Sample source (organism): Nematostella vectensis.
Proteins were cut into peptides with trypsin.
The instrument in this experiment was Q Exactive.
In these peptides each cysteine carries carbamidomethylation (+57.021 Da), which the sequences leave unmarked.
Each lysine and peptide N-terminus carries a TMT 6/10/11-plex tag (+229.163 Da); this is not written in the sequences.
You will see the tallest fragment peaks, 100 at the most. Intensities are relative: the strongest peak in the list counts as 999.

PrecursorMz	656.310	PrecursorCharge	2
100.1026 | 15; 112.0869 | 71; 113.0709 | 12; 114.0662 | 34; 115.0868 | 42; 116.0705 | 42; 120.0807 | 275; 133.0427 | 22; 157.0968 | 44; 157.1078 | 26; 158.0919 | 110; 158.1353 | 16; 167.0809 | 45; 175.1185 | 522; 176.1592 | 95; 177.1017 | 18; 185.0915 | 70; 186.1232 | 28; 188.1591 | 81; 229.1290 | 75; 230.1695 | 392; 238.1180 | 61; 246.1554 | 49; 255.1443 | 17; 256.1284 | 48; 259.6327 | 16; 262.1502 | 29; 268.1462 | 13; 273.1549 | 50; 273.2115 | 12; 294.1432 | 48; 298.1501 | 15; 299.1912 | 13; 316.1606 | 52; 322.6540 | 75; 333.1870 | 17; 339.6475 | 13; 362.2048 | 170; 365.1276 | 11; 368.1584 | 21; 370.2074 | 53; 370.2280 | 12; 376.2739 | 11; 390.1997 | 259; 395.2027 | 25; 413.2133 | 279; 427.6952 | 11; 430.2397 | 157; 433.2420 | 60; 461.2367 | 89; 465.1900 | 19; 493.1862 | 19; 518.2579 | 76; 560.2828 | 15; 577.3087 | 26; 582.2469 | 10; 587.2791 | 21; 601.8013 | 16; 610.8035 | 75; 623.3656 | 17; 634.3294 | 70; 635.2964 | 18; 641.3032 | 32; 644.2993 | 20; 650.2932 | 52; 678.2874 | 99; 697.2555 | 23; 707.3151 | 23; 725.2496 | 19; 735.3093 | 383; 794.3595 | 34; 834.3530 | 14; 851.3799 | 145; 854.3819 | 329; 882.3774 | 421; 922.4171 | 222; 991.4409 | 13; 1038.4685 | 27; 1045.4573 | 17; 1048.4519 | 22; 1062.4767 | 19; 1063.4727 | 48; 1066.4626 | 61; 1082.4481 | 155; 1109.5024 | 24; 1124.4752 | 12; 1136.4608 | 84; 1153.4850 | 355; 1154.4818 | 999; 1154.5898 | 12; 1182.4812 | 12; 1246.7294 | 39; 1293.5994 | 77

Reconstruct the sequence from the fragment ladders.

At charge 2+, a precursor m/z of 656.310 gives a neutral mass of 1310.605 Da.

With water plus a proton (19.018) as the starting point, the y ladder from the C-terminus reads:
y1 175.1185: +156.1007 = R
y2 246.1554: +71.0369 = A
y3 333.1870: +87.0316 = S
y4 430.2397: +97.0527 = P
y5 577.3087: +147.0690 = F
y6 634.3294: +57.0207 = G
y7 794.3595: +160.0301 = C(+57.02)
y8 851.3799: +57.0204 = G
y9 922.4171: +71.0372 = A
From the end of the y ladder to the whole peptide (MH+): 389.20 = C(+57.02) with the terminal +229.16

b-ion series, N-terminus onward, starting at 1.007 (a proton):
b1 390.1997: +389.1924 = C(+57.02) with the terminal +229.16
b2 461.2367: +71.0370 = A
b3 518.2579: +57.0212 = G
b4 678.2874: +160.0295 = C(+57.02)
b5 735.3093: +57.0219 = G
b6 882.3774: +147.0681 = F
b8 1066.4626: +184.0852 = a gap that could be P + S
Final b -> MH+ less water: 227.14 = a gap that could be A + R, or L/I + N, or Q + V

CAGCGFPSAR is the matched peptide, and its calculated mass is 1310.606 Da.

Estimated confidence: secure, 99%
Annotation: y1 175.1185, y2 246.1554, y3 333.1870, y4 430.2397, y5 577.3087, y6 634.3294, y7 794.3595, y8 851.3799, y9 922.4171, b1 390.1997, b2 461.2367, b3 518.2579, b4 678.2874, b5 735.3093, b6 882.3774, b8 1066.4626, y1-H2O 157.1078, y1-NH3 158.0919, y2-NH3 229.1290, y3-NH3 316.1606, y4-NH3 413.2133, y5-NH3 560.2828, y8-NH3 834.3530, b8-H2O 1048.4519, a1 362.2048, a2 433.2420, a4 650.2932, a5 707.3151, a6 854.3819, a8 1038.4685, int. PS-CO 157.0968, int. PS-H2O 167.0809, int. PS 185.0915, int. PSA-H2O 238.1180, int. PSA 256.1284, int. CGF 365.1276, imm(R-NH3) 112.0869, imm(F) 120.0807, imm(C(cam)) 133.0427, whole tag 230.1695